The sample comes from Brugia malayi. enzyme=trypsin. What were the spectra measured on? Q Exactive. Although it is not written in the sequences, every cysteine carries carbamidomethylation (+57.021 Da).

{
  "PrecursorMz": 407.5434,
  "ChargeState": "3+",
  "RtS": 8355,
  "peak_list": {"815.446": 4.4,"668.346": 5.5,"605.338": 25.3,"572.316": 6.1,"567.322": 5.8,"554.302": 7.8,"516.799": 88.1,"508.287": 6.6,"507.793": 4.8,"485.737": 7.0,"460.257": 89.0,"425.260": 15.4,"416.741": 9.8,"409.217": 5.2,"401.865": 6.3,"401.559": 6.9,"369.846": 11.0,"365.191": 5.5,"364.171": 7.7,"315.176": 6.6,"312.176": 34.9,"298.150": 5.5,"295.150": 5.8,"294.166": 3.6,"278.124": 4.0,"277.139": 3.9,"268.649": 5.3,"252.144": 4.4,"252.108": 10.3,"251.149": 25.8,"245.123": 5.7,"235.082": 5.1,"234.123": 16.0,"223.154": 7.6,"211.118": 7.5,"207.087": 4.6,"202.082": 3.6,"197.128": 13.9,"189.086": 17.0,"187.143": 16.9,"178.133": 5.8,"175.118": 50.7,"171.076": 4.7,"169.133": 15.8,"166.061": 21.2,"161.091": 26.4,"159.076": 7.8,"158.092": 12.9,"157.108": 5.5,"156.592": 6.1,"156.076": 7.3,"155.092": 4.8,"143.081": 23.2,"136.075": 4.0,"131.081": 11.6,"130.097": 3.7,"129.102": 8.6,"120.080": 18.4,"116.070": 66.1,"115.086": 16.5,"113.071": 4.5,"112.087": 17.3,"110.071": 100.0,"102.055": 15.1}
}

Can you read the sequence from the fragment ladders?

The precursor ion at m/z 407.5434 carries charge 3+, so its neutral mass is 1219.608 Da.

y-ion ladder, read starting at the C-terminus, from H2O plus a proton (19.018):
y1 175.118: +156.100 = R
y2 312.176: +137.058 = H
y3 425.260: +113.084 = L/I
y4 554.302: +129.042 = E
y5 668.346: +114.044 = N
Last y -> MH+ (whole peptide): 552.27 = an unresolved gap

Starting from a proton (1.007), the b series reads from the N-terminus:
b2 251.149: +250.142 = a gap that fits H + L/I (order open)
b3 365.191: +114.042 = N

From b 365.191, y 668.346 and the neutral mass: 188.09 = a gap that fits S + T (order open)

That gives <gap 250.142>N<gap 188.09>NELHR; these steps do not settle the rest. L is written for L/I.

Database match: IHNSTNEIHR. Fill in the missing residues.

250.142 = IH (calculated 250.143)
188.09 = ST (calculated 188.080)
Calculated mass 1219.606 Da; observed 1219.608 Da.

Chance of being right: 0.99
Ion assignments: imm E (102.055) | imm H (110.071) | imm R-NH3 (112.087) | y2^2+ (156.592) | y1-H2O (157.108) | y1-NH3 (158.092) | y1 (175.118) | a2 (223.154) | b2 (251.149) | y4-H2O^2+ (268.649) | b5^2+ (277.139) | y2-H2O (294.166) | y2-NH3 (295.150) | y2 (312.176) | b3 (365.191) | y9^3+ (369.846) | parent-NH3^3+ (401.865) | y3 (425.260) | y8^2+ (485.737) | y4 (554.302) | y5 (668.346)